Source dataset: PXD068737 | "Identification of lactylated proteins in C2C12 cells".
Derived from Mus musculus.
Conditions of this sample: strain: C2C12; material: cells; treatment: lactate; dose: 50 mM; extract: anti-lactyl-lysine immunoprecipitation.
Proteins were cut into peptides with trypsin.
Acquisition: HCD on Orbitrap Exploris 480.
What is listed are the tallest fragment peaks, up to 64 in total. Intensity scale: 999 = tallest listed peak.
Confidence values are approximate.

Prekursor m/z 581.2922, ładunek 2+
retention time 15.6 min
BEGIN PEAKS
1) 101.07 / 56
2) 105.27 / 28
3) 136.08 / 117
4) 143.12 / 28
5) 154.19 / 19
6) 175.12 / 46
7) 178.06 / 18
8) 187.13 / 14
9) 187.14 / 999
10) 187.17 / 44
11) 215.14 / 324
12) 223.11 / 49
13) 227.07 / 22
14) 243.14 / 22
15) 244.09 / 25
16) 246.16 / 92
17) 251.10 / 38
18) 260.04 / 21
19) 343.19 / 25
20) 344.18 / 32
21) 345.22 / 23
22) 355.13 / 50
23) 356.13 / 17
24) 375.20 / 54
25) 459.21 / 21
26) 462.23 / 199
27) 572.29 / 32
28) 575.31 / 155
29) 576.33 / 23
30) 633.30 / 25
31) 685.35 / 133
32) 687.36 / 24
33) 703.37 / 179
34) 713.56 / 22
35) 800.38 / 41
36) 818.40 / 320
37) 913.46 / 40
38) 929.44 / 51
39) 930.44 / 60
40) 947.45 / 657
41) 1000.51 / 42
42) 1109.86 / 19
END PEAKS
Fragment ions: y1 +R = 175.12 | y2 +A = 246.16 | y3 +E = 375.20 | y4 +S = 462.23 | y5 +L = 575.31 | y6 +Q = 703.37 | y7 +D = 818.40 | y8 +E = 947.45 | b2 +TL = 215.14 | b3 +E = 344.18 | b4 +D = 459.21 | y6-18^2+ = 343.19 | y8-18 = 929.44 | a2 = 187.14 | precursor-18^2+ = 572.29 | int. LE = 243.14 | int. DQ = 244.09 | imm(Q) = 101.07
Candidates, best first:
* TLEDQLSEAR	almost certain
Modified residues: none
Chemical formula: C47H80N14O20
Precursor mass error: +2.2 ppm
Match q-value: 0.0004
Species: Mus musculus
Order not shown by the fragments: T1-L2